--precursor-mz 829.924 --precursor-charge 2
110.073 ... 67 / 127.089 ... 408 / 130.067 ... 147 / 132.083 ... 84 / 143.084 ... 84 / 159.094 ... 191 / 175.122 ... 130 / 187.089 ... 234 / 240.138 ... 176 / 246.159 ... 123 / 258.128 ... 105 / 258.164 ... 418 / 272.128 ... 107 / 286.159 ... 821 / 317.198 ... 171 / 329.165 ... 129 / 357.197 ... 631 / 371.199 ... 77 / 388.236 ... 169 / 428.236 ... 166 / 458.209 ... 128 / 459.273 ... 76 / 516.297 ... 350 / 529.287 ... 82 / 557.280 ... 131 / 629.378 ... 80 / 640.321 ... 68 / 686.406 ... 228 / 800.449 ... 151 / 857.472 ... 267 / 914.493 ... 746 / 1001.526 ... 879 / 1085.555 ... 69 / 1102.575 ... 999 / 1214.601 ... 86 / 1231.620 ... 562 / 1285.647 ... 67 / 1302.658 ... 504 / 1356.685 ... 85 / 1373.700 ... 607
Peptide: VWAAETSGGNGLGAAAAR [firm]
PTMs: none
Molecular formula: C70H111N23O24
Intensity explained: 87%
Bonds covered: 16 of 17
From protein: Ubiquitin carboxyl-terminal hydrolase MINDY-2 (MINDY2, Q8NBR6)
Position in protein: 43-60
Order not fixed by the main ion series: V1-W2
Ion assignments:
| m/z | ion |
|---|---|
| 143.084 | int. AA |
| 159.094 | immonium W |
| 175.122 | y1 |
| 246.159 | y2 |
| 258.128 | int. WA |
| 258.164 | a2 |
| 272.128 | int. AAE |
| 286.159 | b2 |
| 317.198 | y3 |
| 329.165 | int. WAA |
| 357.197 | b3 |
| 388.236 | y4 |
| 428.236 | b4 |
| 458.209 | int. WAAE |
| 459.273 | y5 |
| 516.297 | y6 |
| 529.287 | a5 |
| 557.280 | b5 |
| 629.378 | y7 |
| 640.321 | b6-H2O |
| 686.406 | y8 |
| 800.449 | y9 |
| 857.472 | y10 |
| 914.493 | y11 |
| 1001.526 | y12 |
| 1085.555 | y13-NH3 |
| 1102.575 | y13 |
| 1214.601 | y14-NH3 |
| 1231.620 | y14 |
| 1302.658 | y15 |
| 1373.700 | y16 |

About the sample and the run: The sample analysed here came from Homo sapiens. Fragmentation: HCD.